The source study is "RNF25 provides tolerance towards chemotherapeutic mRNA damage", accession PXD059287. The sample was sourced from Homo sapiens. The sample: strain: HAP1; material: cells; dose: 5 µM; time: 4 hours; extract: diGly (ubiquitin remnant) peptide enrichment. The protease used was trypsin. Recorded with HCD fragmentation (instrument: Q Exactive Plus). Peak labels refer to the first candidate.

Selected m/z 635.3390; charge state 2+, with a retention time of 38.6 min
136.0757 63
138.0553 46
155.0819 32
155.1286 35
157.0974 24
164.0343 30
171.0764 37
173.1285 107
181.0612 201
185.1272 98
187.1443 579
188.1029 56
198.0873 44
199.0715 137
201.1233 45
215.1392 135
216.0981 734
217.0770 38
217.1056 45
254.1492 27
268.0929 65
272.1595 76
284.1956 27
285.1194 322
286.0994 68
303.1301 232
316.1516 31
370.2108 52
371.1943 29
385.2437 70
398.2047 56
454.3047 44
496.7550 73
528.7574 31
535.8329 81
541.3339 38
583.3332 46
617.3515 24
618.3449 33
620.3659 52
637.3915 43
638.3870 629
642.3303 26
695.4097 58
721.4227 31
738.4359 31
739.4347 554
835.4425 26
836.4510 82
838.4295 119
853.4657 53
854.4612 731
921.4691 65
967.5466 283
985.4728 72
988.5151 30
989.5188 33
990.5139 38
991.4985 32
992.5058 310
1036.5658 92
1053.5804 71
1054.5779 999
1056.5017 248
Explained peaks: y1 +R[Label:13C(6)15N(4)] at 185.13, y2 +S at 272.16, y3 +I at 385.24, y5 +GV at 541.33, y6 +P at 638.39, y7 +T at 739.43, y8 +D at 854.46, y9 +I at 967.55, y10 +S at 1054.58, b2 +SQ at 216.10, b3 +S at 303.13, y2-H2O at 254.15, y7-H2O at 721.42, y8-H2O at 836.45, y10-H2O at 1036.57, b2-H2O at 198.09, b2-NH3 at 199.07, b3-H2O at 285.12, b4-H2O at 398.20, a2 at 188.10, PG internal at 155.08, GV internal at 157.10, SI-CO internal at 173.13, SI internal at 201.12, SID internal at 316.15
Call: SQSIDTPGVISR[Label:13C(6)15N(4)]
Assignment confidence: 99%
Modified residues: a heavy SILAC label on R12
Calculated monoisotopic mass: 1268.6600 Da
Precursor error: +2.7 ppm
Cleavages seen: 9 of 11
Precursor neutral mass: 1268.663 Da
Order not shown by the fragments: S1-Q2, G8-V9